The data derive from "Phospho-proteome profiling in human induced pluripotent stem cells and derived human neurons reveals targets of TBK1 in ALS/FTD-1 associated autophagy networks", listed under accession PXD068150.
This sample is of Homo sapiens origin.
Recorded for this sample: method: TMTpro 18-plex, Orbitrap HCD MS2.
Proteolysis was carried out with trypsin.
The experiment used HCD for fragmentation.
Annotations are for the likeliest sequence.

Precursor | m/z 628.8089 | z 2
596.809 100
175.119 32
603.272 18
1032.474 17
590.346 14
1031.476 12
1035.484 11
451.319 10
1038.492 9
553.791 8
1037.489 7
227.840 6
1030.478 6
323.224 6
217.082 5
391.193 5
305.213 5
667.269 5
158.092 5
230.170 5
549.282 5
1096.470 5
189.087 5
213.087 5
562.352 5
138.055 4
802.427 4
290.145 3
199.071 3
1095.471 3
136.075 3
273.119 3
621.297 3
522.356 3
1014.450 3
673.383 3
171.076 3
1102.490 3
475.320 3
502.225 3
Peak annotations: 175.119 (y1), 290.145 (y2), 391.193 (y3), 667.269 (y5), 475.320 (b2), 590.346 (b3), 158.092 (y1-NH3), 273.119 (y2-NH3), 502.225 (y4-H2O), 603.272 (y5-CH4SO), 673.383 (b4-CH4SO), 802.427 (b5-CH4SO), 562.352 (a3), 596.809 (precursor-CH4SO++), 305.213 (whole tag)
Hits:
1. [TMTpro]-GLDM[Oxidation]ETDR (0.99)
Modifications: a TMTpro tag on the N-terminus and oxidation on M4
Chemical formula: C44[13C]7H86N12[15N]2O20S
Monoisotopic mass: 1255.6039 Da
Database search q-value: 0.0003
Protein's organism: Homo sapiens
Precursor neutral mass: 1255.603 Da
Order taken from the database: G1-L2, M4-E5